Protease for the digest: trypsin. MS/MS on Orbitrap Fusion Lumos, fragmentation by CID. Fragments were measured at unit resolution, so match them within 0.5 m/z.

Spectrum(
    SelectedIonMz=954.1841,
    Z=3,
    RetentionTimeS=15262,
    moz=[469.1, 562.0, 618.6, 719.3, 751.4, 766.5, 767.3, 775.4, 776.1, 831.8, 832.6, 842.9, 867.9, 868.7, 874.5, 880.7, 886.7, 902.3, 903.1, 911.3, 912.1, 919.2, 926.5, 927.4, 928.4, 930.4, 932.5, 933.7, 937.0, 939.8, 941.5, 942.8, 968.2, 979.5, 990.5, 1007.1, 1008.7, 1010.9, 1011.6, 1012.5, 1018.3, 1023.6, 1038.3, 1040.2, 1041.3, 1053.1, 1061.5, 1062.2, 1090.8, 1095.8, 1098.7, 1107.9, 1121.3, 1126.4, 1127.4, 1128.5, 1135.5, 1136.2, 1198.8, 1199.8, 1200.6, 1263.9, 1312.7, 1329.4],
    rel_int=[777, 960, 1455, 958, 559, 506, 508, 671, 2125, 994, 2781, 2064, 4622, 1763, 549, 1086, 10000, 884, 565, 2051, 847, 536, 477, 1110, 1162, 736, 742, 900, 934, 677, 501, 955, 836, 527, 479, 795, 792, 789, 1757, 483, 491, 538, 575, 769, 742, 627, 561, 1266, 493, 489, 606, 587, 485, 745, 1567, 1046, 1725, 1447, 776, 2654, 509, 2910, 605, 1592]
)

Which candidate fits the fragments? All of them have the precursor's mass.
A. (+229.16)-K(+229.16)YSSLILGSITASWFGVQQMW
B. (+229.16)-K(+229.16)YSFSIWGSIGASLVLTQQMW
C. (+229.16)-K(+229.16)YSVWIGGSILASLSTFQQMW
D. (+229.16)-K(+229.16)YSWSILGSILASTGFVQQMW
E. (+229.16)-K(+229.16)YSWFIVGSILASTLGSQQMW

C, i.e. (+229.16)-K(+229.16)YSVWIGGSILASLSTFQQMW.

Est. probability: 0.99
Matched peaks: 927.4 -> y7, 1127.4 -> y9, 562.0 -> b5++, 618.6 -> b6++, 719.3 -> b9++, 775.4 -> b10++, 831.8 -> b11++, 867.9 -> b12++, 911.3 -> b13++, 1061.5 -> b16++, 1135.5 -> b17++, 902.3 -> b13-H2O++, 1128.5 -> y9 iso1